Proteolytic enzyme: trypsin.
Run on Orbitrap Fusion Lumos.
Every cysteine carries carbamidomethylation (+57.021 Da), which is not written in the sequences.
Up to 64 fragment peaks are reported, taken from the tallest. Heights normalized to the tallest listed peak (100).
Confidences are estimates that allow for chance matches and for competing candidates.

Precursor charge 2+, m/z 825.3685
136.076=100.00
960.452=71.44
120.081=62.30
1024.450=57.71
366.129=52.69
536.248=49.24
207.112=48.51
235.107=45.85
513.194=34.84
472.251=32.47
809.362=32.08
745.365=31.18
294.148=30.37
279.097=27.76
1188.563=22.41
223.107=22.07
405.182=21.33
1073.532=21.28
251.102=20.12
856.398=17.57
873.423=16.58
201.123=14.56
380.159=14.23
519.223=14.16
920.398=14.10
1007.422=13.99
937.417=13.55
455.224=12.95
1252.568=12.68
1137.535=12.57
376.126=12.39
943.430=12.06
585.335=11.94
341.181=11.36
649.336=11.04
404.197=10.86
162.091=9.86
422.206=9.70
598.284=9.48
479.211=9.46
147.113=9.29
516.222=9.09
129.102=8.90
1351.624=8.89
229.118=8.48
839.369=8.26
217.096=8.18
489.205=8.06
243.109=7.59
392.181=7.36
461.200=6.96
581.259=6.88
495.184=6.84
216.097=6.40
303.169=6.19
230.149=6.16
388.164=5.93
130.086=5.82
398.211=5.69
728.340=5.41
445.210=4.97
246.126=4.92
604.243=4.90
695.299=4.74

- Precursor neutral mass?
  Applying (m/z − 1.00728) × 2 yields 1648.722 Da.

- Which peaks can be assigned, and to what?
  147.113 y1 | 294.148 y2 | 422.206 y3 | 536.248 y4 | 649.336 y5 | 809.362 y6 | 405.182 y6^2 | 937.417 y7 | 1024.450 y8 | 1137.535 y9 | 1252.568 y10 | 235.107 b2 | 513.194 b4 | 129.102 y1-H2O | 130.086 y1-NH3 | 230.149 y2-CH4SO | 404.197 y3-H2O | 472.251 y4-CH4SO | 519.223 y4-NH3 | 585.335 y5-CH4SO | 745.365 y6-CH4SO | 873.423 y7-CH4SO | 920.398 y7-NH3 | 960.452 y8-CH4SO | 1007.422 y8-NH3 | 1073.532 y9-CH4SO | 1188.563 y10-CH4SO | 1351.624 y11-CH4SO | 217.096 b2-H2O | 380.159 b3-H2O | 495.184 b4-H2O | 695.299 b6-H2O | 207.112 a2 | 201.123 int LS | 216.097 int SQ | 223.107 int SY-CO | 229.118 int DL | 243.109 int NQ | 251.102 int SY | 279.097 int YD | 366.129 int SYD | 376.126 int SQC | 388.164 int CIN | 392.181 int YDL | 479.211 int SYDL | 516.222 int QCIN | 120.081 imm. F | 136.076 imm. Y

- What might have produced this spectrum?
  1) FSYDLSQCINQM(ox)K	almost certain, 99%

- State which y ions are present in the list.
  y1, y2, y3, y4, y5, y6, y7, y8, y9 and y10.

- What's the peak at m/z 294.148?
  At m/z 294.148 the ion is y2, which denotes the last 2 residues (MK), charge 1+.

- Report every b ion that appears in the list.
  b2 and b4.